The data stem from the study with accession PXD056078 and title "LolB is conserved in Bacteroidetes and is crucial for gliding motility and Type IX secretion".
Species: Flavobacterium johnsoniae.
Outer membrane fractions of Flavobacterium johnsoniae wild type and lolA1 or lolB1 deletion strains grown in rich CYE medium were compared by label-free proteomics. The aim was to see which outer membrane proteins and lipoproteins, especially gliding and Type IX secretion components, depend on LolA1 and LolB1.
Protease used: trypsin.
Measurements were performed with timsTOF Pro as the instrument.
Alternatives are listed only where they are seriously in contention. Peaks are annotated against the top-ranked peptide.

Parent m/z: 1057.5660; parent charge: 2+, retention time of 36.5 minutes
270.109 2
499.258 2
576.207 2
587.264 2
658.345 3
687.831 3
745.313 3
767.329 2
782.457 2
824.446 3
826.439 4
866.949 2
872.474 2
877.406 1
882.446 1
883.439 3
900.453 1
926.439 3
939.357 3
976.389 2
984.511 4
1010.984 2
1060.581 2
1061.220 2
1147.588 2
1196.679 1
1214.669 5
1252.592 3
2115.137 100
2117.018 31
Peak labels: 587.264 -> b6+ | 882.446 -> b9-H2O+ | 900.453 -> b9+ | 984.511 -> b20++ | 1060.581 -> y10+ | 1214.669 -> y12+
Possible sequences:
- VLDDSGVTIPGANVTLKETGK | 60%
Precursor neutral mass: 2113.117 Da